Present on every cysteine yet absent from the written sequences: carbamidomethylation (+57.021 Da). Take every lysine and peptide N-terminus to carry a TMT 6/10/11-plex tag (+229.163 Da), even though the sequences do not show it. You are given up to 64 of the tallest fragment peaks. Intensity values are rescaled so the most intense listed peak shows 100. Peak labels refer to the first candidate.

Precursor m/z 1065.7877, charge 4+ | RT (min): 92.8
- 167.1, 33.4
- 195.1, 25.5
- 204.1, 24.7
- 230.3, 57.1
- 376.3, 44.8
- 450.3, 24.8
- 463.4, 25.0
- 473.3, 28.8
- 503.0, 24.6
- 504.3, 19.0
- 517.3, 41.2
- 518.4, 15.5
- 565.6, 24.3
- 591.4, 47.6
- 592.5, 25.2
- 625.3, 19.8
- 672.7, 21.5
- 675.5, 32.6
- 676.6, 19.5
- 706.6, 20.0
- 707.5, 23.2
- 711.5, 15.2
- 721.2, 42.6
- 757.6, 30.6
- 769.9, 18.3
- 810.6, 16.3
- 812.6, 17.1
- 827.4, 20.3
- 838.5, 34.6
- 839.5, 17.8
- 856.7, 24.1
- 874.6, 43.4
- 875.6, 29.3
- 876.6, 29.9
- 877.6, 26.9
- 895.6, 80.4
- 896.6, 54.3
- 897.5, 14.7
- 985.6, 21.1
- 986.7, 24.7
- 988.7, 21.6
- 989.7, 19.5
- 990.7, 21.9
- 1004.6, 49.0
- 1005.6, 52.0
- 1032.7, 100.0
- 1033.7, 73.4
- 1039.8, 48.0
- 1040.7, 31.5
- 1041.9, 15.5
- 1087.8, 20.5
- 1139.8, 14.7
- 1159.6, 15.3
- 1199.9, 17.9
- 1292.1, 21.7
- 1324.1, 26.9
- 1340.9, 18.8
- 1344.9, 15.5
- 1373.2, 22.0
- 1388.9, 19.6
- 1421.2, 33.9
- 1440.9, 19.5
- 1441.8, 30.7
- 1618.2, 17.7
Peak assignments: 1032.7 is b7 | 895.6 is b6 | 1033.7 is b7 M+1 | 896.6 is b6 M+1 | 1039.8 is y7 | 591.4 is y3 | 376.3 is y1 | 838.5 is b5 | 675.5 is b4 | 1040.7 is y7 M+1 | 876.6 is y6 | 463.4 is y2 | 450.3 is b2 | 565.6 is b8^2 | 856.7 is b14^2 | 706.6 is y4 | 839.5 is b5 M+1 | 810.6 is a5
Peptide call: YGPQYGHPPPPPPPPEYGPHADSPVLM[+15.9949]VYGLDQSK selected as M+1
Probability correct: 0.80
Alternatives: YGPQ[+0.9840]YGHPPPPPPPPEYGPHADSPVLM[+15.9949]VYGLDQSK, 0.05
Protein: Heterogeneous nuclear ribonucleoprotein L (HNRNPL, P14866)
Location: 359-393
Taxon: Homo sapiens
Precursor neutral mass: 4259.122 Da (M+1 peak)

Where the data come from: The origin of the sample is Homo sapiens. enzyme=trypsin. Instrument and fragmentation method: Orbitrap Fusion, HCD. Low-resolution MS/MS; allow 0.5 m/z on fragment masses.